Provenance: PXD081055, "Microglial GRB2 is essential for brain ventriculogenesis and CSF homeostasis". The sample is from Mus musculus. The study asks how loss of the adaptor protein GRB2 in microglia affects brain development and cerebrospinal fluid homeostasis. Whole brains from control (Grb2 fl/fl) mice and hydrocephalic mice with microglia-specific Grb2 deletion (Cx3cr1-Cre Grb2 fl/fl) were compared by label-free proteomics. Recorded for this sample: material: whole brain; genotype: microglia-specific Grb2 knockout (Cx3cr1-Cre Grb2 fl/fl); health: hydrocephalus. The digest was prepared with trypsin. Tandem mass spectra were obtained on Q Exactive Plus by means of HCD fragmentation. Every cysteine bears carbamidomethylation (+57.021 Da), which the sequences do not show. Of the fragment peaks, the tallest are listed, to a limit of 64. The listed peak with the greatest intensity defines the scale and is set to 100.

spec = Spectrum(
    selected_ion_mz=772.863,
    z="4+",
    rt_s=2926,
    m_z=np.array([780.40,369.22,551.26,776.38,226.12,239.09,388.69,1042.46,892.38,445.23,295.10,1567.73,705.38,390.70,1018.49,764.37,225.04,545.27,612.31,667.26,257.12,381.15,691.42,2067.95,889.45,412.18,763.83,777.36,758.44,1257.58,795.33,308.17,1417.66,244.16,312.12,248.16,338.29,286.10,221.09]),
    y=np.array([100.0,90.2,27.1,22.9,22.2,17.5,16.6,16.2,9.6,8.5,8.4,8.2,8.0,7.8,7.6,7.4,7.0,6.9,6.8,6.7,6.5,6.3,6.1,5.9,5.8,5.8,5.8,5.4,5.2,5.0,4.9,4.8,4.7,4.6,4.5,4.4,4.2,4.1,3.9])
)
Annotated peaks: int(PQ) (226.12), b3 (308.17), y3 (369.22), int(HQD) (381.15), b7++ (388.69), y7++ (390.70), int(PAQD) (412.18), b8++ (445.23), b10++ (545.27), b5 (551.26), y5 (612.31), int(PHCGTN) (667.26), y7 (780.40), b8 (889.45), b9 (1018.49), b20++ (1042.46), b14 (1417.66)
Assignment: GIHQDPQLEAEAGAPHCGTNPQPAQDPPR (confidence 90%)
Modified residues: only the fixed ones; Formula: C129H198N42O45S; Explained intensity: 68%; Organism: Mus musculus; Observed mass: 3087.423 Da; Residues the ladder does not order: G1-H3, Q4-D5, P6-Q7, E11-A14, P15-N20, P21-Q22, P23-A24, Q25-D26, P27-R29